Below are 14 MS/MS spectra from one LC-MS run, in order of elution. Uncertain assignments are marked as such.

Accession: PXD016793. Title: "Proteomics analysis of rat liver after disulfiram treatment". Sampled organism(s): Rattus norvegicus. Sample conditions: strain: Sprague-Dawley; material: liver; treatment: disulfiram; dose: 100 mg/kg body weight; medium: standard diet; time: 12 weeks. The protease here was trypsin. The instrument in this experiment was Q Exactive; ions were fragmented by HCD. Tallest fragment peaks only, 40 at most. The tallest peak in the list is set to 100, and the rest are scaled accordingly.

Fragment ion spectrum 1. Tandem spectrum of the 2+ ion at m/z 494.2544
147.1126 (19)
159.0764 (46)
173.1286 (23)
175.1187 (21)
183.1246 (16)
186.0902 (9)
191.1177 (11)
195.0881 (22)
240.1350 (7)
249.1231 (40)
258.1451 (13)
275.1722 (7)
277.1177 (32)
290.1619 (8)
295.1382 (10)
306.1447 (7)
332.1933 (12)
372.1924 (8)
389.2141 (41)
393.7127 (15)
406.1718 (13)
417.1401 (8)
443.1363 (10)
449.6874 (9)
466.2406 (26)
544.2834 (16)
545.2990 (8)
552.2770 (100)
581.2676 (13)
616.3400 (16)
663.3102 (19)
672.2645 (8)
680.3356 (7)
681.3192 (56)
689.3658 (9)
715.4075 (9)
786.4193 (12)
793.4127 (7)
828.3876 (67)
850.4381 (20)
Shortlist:
- HGLVN(deam)AGYR 98%
PTMs: deamidation on N5; Explained intensity: 18%; Bond coverage: 6 of 8; Species: Rattus norvegicus; Order not fixed by the main ion series: A6-Y8
Assigned peaks:
147.1126 (19) none
159.0764 (46) none
173.1286 (23) none
175.1187 (21) y1
183.1246 (16) none
186.0902 (9) none
191.1177 (11) none
195.0881 (22) b2
240.1350 (7) none
249.1231 (40) none
258.1451 (13) none
275.1722 (7) none
277.1177 (32) none
290.1619 (8) b3-H2O
295.1382 (10) none
306.1447 (7) none
332.1933 (12) none
372.1924 (8) none
389.2141 (41) none
393.7127 (15) none
406.1718 (13) none
417.1401 (8) none
443.1363 (10) none
449.6874 (9) none
466.2406 (26) y4
544.2834 (16) none
545.2990 (8) none
552.2770 (100) none
581.2676 (13) y5
616.3400 (16) none
663.3102 (19) y6-NH3
672.2645 (8) none
680.3356 (7) y6
681.3192 (56) none
689.3658 (9) none
715.4075 (9) none
786.4193 (12) none
793.4127 (7) y7
828.3876 (67) none
850.4381 (20) y8

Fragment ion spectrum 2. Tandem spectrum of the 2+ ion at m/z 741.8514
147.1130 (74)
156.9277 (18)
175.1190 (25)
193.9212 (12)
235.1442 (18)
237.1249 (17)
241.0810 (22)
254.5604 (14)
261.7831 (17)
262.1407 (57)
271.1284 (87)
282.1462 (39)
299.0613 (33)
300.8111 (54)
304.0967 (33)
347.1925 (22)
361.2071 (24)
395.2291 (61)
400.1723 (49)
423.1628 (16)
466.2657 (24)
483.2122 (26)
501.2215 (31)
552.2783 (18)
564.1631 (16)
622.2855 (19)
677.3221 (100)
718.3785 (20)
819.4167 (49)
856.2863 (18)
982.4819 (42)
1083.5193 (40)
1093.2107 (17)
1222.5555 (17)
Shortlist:
- (fo)-LEETYTNKDVDK 90%
PTMs: formylation on the N-terminus; Explained intensity: 44%; Bond coverage: 8 of 11; Species: Rattus norvegicus; Order not fixed by the main ion series: L1-E2, N7-D9
Assigned peaks:
147.1130 (74) y1
156.9277 (18) none
175.1190 (25) none
193.9212 (12) none
235.1442 (18) none
237.1249 (17) none
241.0810 (22) none
254.5604 (14) none
261.7831 (17) none
262.1407 (57) y2
271.1284 (87) b2
282.1462 (39) none
299.0613 (33) none
300.8111 (54) none
304.0967 (33) none
347.1925 (22) none
361.2071 (24) y3
395.2291 (61) none
400.1723 (49) b3
423.1628 (16) none
466.2657 (24) none
483.2122 (26) b4-H2O
501.2215 (31) b4
552.2783 (18) none
564.1631 (16) none
622.2855 (19) none
677.3221 (100) none
718.3785 (20) y6
819.4167 (49) y7
856.2863 (18) none
982.4819 (42) y8
1083.5193 (40) y9
1093.2107 (17) none
1222.5555 (17) none

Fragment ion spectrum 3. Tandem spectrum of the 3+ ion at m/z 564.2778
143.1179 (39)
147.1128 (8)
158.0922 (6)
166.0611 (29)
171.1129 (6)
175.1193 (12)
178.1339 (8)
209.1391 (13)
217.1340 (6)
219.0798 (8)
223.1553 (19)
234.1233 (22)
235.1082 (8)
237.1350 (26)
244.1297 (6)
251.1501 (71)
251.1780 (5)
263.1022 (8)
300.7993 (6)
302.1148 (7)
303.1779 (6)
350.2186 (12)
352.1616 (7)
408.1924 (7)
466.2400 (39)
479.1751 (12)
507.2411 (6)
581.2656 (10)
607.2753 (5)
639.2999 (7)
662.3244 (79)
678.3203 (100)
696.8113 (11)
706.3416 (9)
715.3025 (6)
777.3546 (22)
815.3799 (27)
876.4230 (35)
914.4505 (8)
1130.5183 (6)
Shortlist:
- AVKN(deam)FTDVHPDYGAR 90%
PTMs: deamidation on N4; Explained intensity: 42%; Bond coverage: 11 of 14; Species: Rattus norvegicus; Order not fixed by the main ion series: A1-V2, T6-D7, G13-A14
Assigned peaks:
143.1179 (39) a2
147.1128 (8) none
158.0922 (6) y1-NH3
166.0611 (29) none
171.1129 (6) b2
175.1193 (12) y1
178.1339 (8) none
209.1391 (13) none
217.1340 (6) none
219.0798 (8) none
223.1553 (19) none
234.1233 (22) none
235.1082 (8) none
237.1350 (26) none
244.1297 (6) none
251.1501 (71) none
251.1780 (5) none
263.1022 (8) none
300.7993 (6) none
302.1148 (7) none
303.1779 (6) y3
350.2186 (12) none
352.1616 (7) DVH internal
408.1924 (7) y7++
466.2400 (39) y4
479.1751 (12) N(deam)FTD internal
507.2411 (6) none
581.2656 (10) y5
607.2753 (5) none
639.2999 (7) y11++
662.3244 (79) none
678.3203 (100) y6
696.8113 (11) y12++
706.3416 (9) none
715.3025 (6) none
777.3546 (22) none
815.3799 (27) y7
876.4230 (35) none
914.4505 (8) y8
1130.5183 (6) y10

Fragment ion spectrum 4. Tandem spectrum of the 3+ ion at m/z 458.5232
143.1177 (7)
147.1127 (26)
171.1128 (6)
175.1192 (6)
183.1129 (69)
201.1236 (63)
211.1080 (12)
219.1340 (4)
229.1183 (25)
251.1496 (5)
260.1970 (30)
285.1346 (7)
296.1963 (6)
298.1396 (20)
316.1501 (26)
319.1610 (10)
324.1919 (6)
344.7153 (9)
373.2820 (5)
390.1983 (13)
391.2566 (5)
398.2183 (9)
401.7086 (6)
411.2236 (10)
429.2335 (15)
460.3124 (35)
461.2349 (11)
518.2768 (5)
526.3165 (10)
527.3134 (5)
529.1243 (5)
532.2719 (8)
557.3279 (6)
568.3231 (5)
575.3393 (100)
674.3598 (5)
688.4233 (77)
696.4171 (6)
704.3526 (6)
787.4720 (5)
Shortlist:
- EAFQEALAAAGDK + an iron(III) ion in place of three protons (+52.911 Da) (site open) 40%
- other 60%
Assigned peaks:
143.1177 (7) none
147.1127 (26) y1
171.1128 (6) none
175.1192 (6) none
183.1129 (69) none
201.1236 (63) none
211.1080 (12) none
219.1340 (4) none
229.1183 (25) none
251.1496 (5) none
260.1970 (30) none
285.1346 (7) none
296.1963 (6) none
298.1396 (20) none
316.1501 (26) none
319.1610 (10) y3
324.1919 (6) none
344.7153 (9) none
373.2820 (5) none
390.1983 (13) y4
391.2566 (5) none
398.2183 (9) none
401.7086 (6) none
411.2236 (10) none
429.2335 (15) none
460.3124 (35) none
461.2349 (11) y5
518.2768 (5) none
526.3165 (10) none
527.3134 (5) none
529.1243 (5) b4
532.2719 (8) y6
557.3279 (6) none
568.3231 (5) none
575.3393 (100) none
674.3598 (5) none
688.4233 (77) none
696.4171 (6) none
704.3526 (6) none
787.4720 (5) none

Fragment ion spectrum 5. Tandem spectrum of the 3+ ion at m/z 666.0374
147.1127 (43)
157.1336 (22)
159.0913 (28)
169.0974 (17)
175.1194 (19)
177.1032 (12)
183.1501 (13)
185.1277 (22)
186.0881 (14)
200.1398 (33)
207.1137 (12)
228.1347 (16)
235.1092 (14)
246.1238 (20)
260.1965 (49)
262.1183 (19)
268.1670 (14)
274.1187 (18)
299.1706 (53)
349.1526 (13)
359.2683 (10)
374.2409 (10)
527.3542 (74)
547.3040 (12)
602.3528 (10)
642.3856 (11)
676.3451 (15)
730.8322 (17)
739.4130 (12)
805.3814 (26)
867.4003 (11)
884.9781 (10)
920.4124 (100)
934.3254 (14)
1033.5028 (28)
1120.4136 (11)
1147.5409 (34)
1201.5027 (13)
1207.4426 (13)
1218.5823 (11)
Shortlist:
- (cam)-KVINAFNDGLKHLDNLK 20%
- K(cam)VINAFNDGLKHLDNLK 15%
- KVINAFNDGLK(cam)HLDNLK 5%
- other 60%
Assigned peaks for the leading candidate:
147.1127 (43) y1
157.1336 (22) none
159.0913 (28) none
169.0974 (17) none
175.1194 (19) none
177.1032 (12) none
183.1501 (13) none
185.1277 (22) none
186.0881 (14) none
200.1398 (33) none
207.1137 (12) none
228.1347 (16) none
235.1092 (14) none
246.1238 (20) none
260.1965 (49) y2
262.1183 (19) none
268.1670 (14) b2-NH3
274.1187 (18) none
299.1706 (53) none
349.1526 (13) none
359.2683 (10) none
374.2409 (10) y3
527.3542 (74) none
547.3040 (12) none
602.3528 (10) y5
642.3856 (11) none
676.3451 (15) none
730.8322 (17) none
739.4130 (12) y6
805.3814 (26) none
867.4003 (11) none
884.9781 (10) none
920.4124 (100) none
934.3254 (14) none
1033.5028 (28) none
1120.4136 (11) none
1147.5409 (34) none
1201.5027 (13) none
1207.4426 (13) none
1218.5823 (11) none

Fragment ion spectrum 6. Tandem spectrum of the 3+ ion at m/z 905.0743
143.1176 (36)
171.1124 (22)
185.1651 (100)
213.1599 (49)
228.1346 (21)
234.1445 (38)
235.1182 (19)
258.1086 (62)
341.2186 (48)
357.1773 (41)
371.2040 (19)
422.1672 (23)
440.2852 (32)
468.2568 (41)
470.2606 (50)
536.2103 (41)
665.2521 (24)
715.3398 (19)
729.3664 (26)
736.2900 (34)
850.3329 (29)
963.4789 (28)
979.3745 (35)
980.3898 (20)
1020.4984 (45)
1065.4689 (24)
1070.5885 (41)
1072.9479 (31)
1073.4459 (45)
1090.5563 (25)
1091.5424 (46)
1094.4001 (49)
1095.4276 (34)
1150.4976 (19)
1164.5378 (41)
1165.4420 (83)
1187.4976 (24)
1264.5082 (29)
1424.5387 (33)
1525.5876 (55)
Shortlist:
- LVQEVTDFAK(cam)TC(cam)VADENAENC(cam)DK 65%
- other 35%
Assigned peaks:
143.1176 (36) VA-CO internal
171.1124 (22) VA internal
185.1651 (100) a2
213.1599 (49) b2
228.1346 (21) VQ internal
234.1445 (38) none
235.1182 (19) none
258.1086 (62) QE internal
341.2186 (48) b3
357.1773 (41) VQE internal
371.2040 (19) none
422.1672 (23) y3
440.2852 (32) none
468.2568 (41) none
470.2606 (50) b4
536.2103 (41) y4
665.2521 (24) y5
715.3398 (19) none
729.3664 (26) none
736.2900 (34) y6
850.3329 (29) y7
963.4789 (28) none
979.3745 (35) y8
980.3898 (20) none
1020.4984 (45) none
1065.4689 (24) none
1070.5885 (41) none
1072.9479 (31) y18++
1073.4459 (45) y18++ M+1
1090.5563 (25) none
1091.5424 (46) none
1094.4001 (49) y9
1095.4276 (34) none
1150.4976 (19) none
1164.5378 (41) none
1165.4420 (83) y10
1187.4976 (24) none
1264.5082 (29) y11
1424.5387 (33) y12
1525.5876 (55) y13

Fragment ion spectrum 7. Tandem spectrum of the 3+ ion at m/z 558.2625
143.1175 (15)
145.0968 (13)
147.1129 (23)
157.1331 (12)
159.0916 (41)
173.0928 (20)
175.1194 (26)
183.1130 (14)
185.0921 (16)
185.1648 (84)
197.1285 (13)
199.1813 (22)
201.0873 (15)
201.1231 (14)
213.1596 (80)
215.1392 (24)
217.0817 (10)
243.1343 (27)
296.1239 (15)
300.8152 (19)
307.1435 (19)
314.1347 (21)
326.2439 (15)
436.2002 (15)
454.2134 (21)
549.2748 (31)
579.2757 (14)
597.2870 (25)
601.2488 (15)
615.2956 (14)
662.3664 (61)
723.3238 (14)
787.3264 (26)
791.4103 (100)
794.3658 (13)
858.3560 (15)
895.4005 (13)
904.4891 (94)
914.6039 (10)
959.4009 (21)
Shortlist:
- PSELTSVTAWM(ox)FC(cam)K 98%
PTMs: oxidation on M11 and carbamidomethylation on C13; Explained intensity: 28%; Bond coverage: 9 of 13; Order not fixed by the main ion series: P1-S2, L4-S6, V7-T8
Assigned peaks:
143.1175 (15) none
145.0968 (13) none
147.1129 (23) y1
157.1331 (12) none
159.0916 (41) Imm-W
173.0928 (20) none
175.1194 (26) none
183.1130 (14) none
185.0921 (16) b2
185.1648 (84) none
197.1285 (13) none
199.1813 (22) none
201.0873 (15) none
201.1231 (14) none
213.1596 (80) none
215.1392 (24) none
217.0817 (10) none
243.1343 (27) none
296.1239 (15) b3-H2O
300.8152 (19) none
307.1435 (19) y2
314.1347 (21) b3
326.2439 (15) none
436.2002 (15) y3-H2O
454.2134 (21) y3
549.2748 (31) none
579.2757 (14) none
597.2870 (25) b6-H2O
601.2488 (15) y4
615.2956 (14) b6
662.3664 (61) none
723.3238 (14) y5-CH4SO
787.3264 (26) y5
791.4103 (100) none
794.3658 (13) y6-CH4SO
858.3560 (15) y6
895.4005 (13) none
904.4891 (94) none
914.6039 (10) none
959.4009 (21) none

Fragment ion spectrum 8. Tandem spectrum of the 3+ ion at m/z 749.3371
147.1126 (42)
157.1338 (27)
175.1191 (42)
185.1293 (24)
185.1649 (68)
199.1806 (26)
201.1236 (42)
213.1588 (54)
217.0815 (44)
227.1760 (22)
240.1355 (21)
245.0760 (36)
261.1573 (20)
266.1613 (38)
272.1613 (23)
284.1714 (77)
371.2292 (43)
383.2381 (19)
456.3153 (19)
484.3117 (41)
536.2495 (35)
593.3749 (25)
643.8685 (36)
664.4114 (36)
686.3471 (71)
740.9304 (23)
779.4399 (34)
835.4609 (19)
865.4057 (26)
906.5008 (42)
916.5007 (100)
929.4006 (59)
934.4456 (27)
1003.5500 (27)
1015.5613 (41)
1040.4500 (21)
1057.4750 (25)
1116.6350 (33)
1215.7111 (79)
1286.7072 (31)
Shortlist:
- DEGEGSLLLGSMQGYM(ox)EQASK 60%
- other 40%
Assigned peaks:
147.1126 (42) y1
157.1338 (27) none
175.1191 (42) none
185.1293 (24) none
185.1649 (68) none
199.1806 (26) none
201.1236 (42) none
213.1588 (54) none
217.0815 (44) a2
227.1760 (22) none
240.1355 (21) none
245.0760 (36) b2
261.1573 (20) none
266.1613 (38) none
272.1613 (23) none
284.1714 (77) none
371.2292 (43) none
383.2381 (19) none
456.3153 (19) none
484.3117 (41) none
536.2495 (35) none
593.3749 (25) none
643.8685 (36) none
664.4114 (36) none
686.3471 (71) none
740.9304 (23) none
779.4399 (34) none
835.4609 (19) none
865.4057 (26) y8-CH4SO
906.5008 (42) none
916.5007 (100) none
929.4006 (59) y8
934.4456 (27) none
1003.5500 (27) none
1015.5613 (41) none
1040.4500 (21) y9-NH3
1057.4750 (25) y9
1116.6350 (33) none
1215.7111 (79) none
1286.7072 (31) none

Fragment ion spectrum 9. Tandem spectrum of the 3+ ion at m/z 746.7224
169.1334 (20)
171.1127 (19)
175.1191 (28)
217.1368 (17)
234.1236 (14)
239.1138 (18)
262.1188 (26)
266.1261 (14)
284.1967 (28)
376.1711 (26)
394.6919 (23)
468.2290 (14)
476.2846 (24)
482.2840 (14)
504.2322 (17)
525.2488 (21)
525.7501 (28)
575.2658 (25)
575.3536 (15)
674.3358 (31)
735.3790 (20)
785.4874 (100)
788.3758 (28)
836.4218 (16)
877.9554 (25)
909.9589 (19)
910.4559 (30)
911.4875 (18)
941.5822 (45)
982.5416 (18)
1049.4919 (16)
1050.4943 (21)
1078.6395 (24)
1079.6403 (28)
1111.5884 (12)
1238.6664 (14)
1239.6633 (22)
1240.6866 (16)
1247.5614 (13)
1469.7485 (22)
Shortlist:
- GLLLGDEAPNFEANTTIGHIR 90%
PTMs: none; Explained intensity: 17%; Bond coverage: 7 of 20; Species: Rattus norvegicus; Order not fixed by the main ion series: G1-L2, L4-A8, P9-F11, A13-I17, G18-I20
Assigned peaks:
169.1334 (20) none
171.1127 (19) b2
175.1191 (28) y1
217.1368 (17) none
234.1236 (14) none
239.1138 (18) none
262.1188 (26) none
266.1261 (14) none
284.1967 (28) b3
376.1711 (26) none
394.6919 (23) none
468.2290 (14) none
476.2846 (24) none
482.2840 (14) y4
504.2322 (17) none
525.2488 (21) none
525.7501 (28) none
575.2658 (25) none
575.3536 (15) none
674.3358 (31) none
735.3790 (20) y13++
785.4874 (100) none
788.3758 (28) none
836.4218 (16) none
877.9554 (25) none
909.9589 (19) none
910.4559 (30) none
911.4875 (18) none
941.5822 (45) none
982.5416 (18) y9
1049.4919 (16) none
1050.4943 (21) none
1078.6395 (24) none
1079.6403 (28) none
1111.5884 (12) y10
1238.6664 (14) none
1239.6633 (22) none
1240.6866 (16) none
1247.5614 (13) none
1469.7485 (22) y13

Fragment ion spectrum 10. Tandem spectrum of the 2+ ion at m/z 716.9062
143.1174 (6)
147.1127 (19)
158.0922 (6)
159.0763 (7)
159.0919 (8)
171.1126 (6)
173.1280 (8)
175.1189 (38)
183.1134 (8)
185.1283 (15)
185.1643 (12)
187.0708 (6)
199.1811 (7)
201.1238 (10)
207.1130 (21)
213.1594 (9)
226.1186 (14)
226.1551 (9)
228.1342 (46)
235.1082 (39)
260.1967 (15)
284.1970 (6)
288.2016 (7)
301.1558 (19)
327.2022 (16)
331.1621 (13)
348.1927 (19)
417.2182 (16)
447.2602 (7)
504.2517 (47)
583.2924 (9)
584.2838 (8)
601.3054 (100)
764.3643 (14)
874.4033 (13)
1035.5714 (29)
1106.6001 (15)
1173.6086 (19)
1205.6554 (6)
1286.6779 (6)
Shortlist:
- LNVAPVSDIIEIK, carrying a sodium ion in place of a proton (+21.982 Da) at an undetermined site 40%
- other 60%
Assigned peaks:
143.1174 (6) none
147.1127 (19) y1
158.0922 (6) none
159.0763 (7) none
159.0919 (8) none
171.1126 (6) none
173.1280 (8) none
175.1189 (38) none
183.1134 (8) none
185.1283 (15) none
185.1643 (12) none
187.0708 (6) none
199.1811 (7) none
201.1238 (10) none
207.1130 (21) none
213.1594 (9) none
226.1186 (14) none
226.1551 (9) none
228.1342 (46) b2
235.1082 (39) none
260.1967 (15) y2
284.1970 (6) none
288.2016 (7) none
301.1558 (19) none
327.2022 (16) b3
331.1621 (13) none
348.1927 (19) none
417.2182 (16) none
447.2602 (7) none
504.2517 (47) none
583.2924 (9) none
584.2838 (8) none
601.3054 (100) none
764.3643 (14) none
874.4033 (13) none
1035.5714 (29) y9
1106.6001 (15) y10
1173.6086 (19) b11
1205.6554 (6) none
1286.6779 (6) none

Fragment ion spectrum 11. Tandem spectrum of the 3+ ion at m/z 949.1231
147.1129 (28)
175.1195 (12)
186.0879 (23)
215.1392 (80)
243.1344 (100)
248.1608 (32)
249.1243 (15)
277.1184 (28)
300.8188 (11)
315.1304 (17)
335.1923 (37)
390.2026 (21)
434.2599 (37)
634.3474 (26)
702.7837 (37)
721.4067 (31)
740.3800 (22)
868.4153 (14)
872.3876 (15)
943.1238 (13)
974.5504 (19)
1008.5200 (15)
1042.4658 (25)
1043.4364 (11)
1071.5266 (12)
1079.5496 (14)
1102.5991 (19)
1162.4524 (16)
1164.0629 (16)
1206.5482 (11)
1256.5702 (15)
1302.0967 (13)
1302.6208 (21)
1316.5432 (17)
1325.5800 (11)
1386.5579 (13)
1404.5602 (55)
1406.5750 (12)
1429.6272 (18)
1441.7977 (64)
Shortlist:
- IEFEGQSVDFVDPNKQNLIAEVSTK + a calcium ion in place of two protons (+37.947 Da) (site open) 90%
Species: Rattus norvegicus
Assigned peaks:
147.1129 (28) y1
175.1195 (12) none
186.0879 (23) GQ internal
215.1392 (80) a2
243.1344 (100) b2
248.1608 (32) y2
249.1243 (15) EF-CO internal
277.1184 (28) EF internal
300.8188 (11) none
315.1304 (17) EGQ internal
335.1923 (37) y3
390.2026 (21) b3
434.2599 (37) y4
634.3474 (26) y6
702.7837 (37) none
721.4067 (31) y13++
740.3800 (22) none
868.4153 (14) y23+++
872.3876 (15) b15++
943.1238 (13) parent-H2O+++
974.5504 (19) y9
1008.5200 (15) none
1042.4658 (25) none
1043.4364 (11) none
1071.5266 (12) y19++
1079.5496 (14) none
1102.5991 (19) y10
1162.4524 (16) none
1164.0629 (16) y21++
1206.5482 (11) b21++
1256.5702 (15) none
1302.0967 (13) none
1302.6208 (21) none
1316.5432 (17) none
1325.5800 (11) none
1386.5579 (13) b12-H2O
1404.5602 (55) b12
1406.5750 (12) none
1429.6272 (18) none
1441.7977 (64) y13

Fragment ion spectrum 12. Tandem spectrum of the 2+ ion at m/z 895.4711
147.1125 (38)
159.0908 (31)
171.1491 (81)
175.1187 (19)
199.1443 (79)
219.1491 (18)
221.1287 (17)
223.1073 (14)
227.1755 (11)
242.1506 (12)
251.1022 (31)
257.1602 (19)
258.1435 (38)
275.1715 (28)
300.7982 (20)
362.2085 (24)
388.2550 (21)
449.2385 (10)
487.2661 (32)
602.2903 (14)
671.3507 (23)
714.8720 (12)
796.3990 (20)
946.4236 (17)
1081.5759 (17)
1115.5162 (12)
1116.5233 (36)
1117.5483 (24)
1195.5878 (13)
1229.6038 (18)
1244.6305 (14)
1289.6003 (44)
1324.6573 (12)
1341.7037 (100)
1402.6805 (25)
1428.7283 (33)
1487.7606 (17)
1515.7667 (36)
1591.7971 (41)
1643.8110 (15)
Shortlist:
- VVYSPYGSLATEILQK and a sodium ion in place of a proton (+21.982 Da), position not fixed by the fragments 90%
Species: Rattus norvegicus
Assigned peaks:
147.1125 (38) y1
159.0908 (31) none
171.1491 (81) a2
175.1187 (19) none
199.1443 (79) b2
219.1491 (18) none
221.1287 (17) none
223.1073 (14) YS-CO internal
227.1755 (11) IL internal
242.1506 (12) LQ internal
251.1022 (31) YS internal
257.1602 (19) y2-H2O
258.1435 (38) y2-NH3
275.1715 (28) y2
300.7982 (20) none
362.2085 (24) b3
388.2550 (21) y3
449.2385 (10) b4
487.2661 (32) none
602.2903 (14) none
671.3507 (23) y12++
714.8720 (12) y13++
796.3990 (20) y14++
946.4236 (17) none
1081.5759 (17) y10
1115.5162 (12) none
1116.5233 (36) none
1117.5483 (24) none
1195.5878 (13) none
1229.6038 (18) none
1244.6305 (14) y11
1289.6003 (44) b12
1324.6573 (12) y12-NH3
1341.7037 (100) y12
1402.6805 (25) b13
1428.7283 (33) y13
1487.7606 (17) none
1515.7667 (36) b14
1591.7971 (41) y14
1643.8110 (15) b15

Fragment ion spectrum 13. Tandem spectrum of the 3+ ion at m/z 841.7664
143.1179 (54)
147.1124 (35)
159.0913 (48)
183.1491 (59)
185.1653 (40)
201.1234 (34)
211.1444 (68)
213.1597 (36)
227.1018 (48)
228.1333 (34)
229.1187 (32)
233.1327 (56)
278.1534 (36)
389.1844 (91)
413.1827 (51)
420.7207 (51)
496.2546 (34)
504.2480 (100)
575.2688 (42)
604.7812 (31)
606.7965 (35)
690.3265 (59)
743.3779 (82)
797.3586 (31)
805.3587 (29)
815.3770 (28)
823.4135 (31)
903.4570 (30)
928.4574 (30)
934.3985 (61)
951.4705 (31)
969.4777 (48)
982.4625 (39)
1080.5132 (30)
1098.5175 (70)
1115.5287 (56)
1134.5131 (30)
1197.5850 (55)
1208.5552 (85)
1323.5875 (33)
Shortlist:
- M(ox)LQWKPWEPLVEEPPANQWK with an M+1 precursor 85%
- other 15%
PTMs: oxidation on M1; Explained intensity: 60%; Bond coverage: 10 of 19; Species: Rattus norvegicus; Order not fixed by the main ion series: M1-Q3, K5-E8, P15-W19
Assigned peaks:
143.1179 (54) none
147.1124 (35) y1
159.0913 (48) Imm-W
183.1491 (59) PL-CO internal
185.1653 (40) LV-CO internal
201.1234 (34) VE-CO internal
211.1444 (68) PL internal
213.1597 (36) LV internal
227.1018 (48) EP internal
228.1333 (34) none
229.1187 (32) VE internal
233.1327 (56) a2
278.1534 (36) none
389.1844 (91) b3
413.1827 (51) PWE internal
420.7207 (51) y7++
496.2546 (34) none
504.2480 (100) none
575.2688 (42) b4
604.7812 (31) none
606.7965 (35) b9++
690.3265 (59) none
743.3779 (82) y6
797.3586 (31) none
805.3587 (29) none
815.3770 (28) none
823.4135 (31) y7-NH3
903.4570 (30) none
928.4574 (30) none
934.3985 (61) none
951.4705 (31) y8-H2O
969.4777 (48) y8
982.4625 (39) none
1080.5132 (30) y9-H2O
1098.5175 (70) y9
1115.5287 (56) b8
1134.5131 (30) none
1197.5850 (55) y10
1208.5552 (85) none
1323.5875 (33) none

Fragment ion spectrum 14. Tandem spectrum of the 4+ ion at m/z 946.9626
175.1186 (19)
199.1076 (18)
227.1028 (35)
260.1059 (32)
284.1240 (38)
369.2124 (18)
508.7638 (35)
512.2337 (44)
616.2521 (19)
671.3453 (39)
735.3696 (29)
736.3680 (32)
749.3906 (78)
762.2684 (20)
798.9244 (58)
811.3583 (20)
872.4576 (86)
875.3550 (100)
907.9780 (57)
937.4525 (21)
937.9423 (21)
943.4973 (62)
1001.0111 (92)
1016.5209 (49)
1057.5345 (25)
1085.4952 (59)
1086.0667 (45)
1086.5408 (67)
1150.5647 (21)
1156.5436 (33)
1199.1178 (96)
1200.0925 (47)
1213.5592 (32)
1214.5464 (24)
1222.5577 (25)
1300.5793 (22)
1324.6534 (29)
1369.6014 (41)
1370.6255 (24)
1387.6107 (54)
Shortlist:
- VC(cam)SMM(ox)HLPLQSSPEGLDAAFVGVPLDTGTSNRPGAR with an M+1 precursor 50%
- VC(cam)SM(ox)MHLPLQSSPEGLDAAFVGVPLDTGTSNRPGAR with an M+1 precursor 50%
Species: Rattus norvegicus
Assigned peaks for the leading candidate:
175.1186 (19) y1
199.1076 (18) PE-CO internal
227.1028 (35) PE internal
260.1059 (32) b2
284.1240 (38) PEG internal
369.2124 (18) none
508.7638 (35) y10++
512.2337 (44) PEGLD internal
616.2521 (19) none
671.3453 (39) y13++
735.3696 (29) none
736.3680 (32) none
749.3906 (78) y15++
762.2684 (20) b6
798.9244 (58) y16++
811.3583 (20) b7-CH4SO
872.4576 (86) y17++
875.3550 (100) b7
907.9780 (57) y18++
937.4525 (21) none
937.9423 (21) none
943.4973 (62) y19++
1001.0111 (92) y20++
1016.5209 (49) y10
1057.5345 (25) none
1085.4952 (59) b9
1086.0667 (45) y22++
1086.5408 (67) none
1150.5647 (21) none
1156.5436 (33) none
1199.1178 (96) y24++
1200.0925 (47) none
1213.5592 (32) b10
1214.5464 (24) none
1222.5577 (25) none
1300.5793 (22) b11
1324.6534 (29) y13-NH3
1369.6014 (41) b12-H2O
1370.6255 (24) none
1387.6107 (54) b12